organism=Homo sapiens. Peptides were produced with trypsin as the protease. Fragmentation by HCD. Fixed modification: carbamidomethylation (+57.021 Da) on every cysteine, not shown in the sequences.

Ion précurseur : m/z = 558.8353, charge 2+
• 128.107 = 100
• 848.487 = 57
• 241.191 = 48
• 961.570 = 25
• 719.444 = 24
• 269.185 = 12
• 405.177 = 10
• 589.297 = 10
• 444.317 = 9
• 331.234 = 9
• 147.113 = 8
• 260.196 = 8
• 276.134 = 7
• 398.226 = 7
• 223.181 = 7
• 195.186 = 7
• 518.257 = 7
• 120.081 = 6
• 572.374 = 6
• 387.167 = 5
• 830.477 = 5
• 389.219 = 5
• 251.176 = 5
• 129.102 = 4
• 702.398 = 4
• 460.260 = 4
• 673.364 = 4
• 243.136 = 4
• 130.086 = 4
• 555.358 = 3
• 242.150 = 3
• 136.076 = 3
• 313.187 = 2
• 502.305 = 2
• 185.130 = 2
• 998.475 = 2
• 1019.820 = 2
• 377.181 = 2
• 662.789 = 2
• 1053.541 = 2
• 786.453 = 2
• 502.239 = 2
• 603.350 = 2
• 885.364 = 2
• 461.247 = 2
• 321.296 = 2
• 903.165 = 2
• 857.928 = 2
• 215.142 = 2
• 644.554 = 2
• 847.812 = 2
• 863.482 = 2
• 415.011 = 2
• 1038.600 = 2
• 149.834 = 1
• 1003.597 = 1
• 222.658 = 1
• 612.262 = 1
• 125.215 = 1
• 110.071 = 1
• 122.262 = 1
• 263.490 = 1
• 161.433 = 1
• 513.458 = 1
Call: [Acetyl]-LLEFQLALK
Confidence: 99%
PTMs: acetylation on the N-terminus
Molecular formula: C54H89N11O14
Calculated mass: 1115.6590 Da
Mass error: -2.7 ppm
Intensity explained: 81%
Bond coverage: 8 of 8
Taxon: Homo sapiens
Neutral mass: 1115.656 Da
Residues the ladder does not order: none
Peak annotations: 120.081 is immonium F, 128.107 is a1, 129.102 is y1-H2O, 130.086 is y1-NH3, 147.113 is y1, 185.130 is LA internal, 241.191 is a2, 242.150 is QL internal, 243.136 is LE internal, 251.176 is b2-H2O, 260.196 is y2, 269.185 is b2, 276.134 is FQ internal, 313.187 is QLA internal, 331.234 is y3, 387.167 is EFQ-H2O internal, 389.219 is FQL internal, 398.226 is b3, 405.177 is EFQ internal, 444.317 is y4, 518.257 is LEFQ internal, 572.374 is y5, 719.444 is y6, 830.477 is y7-H2O, 848.487 is y7, 961.570 is y8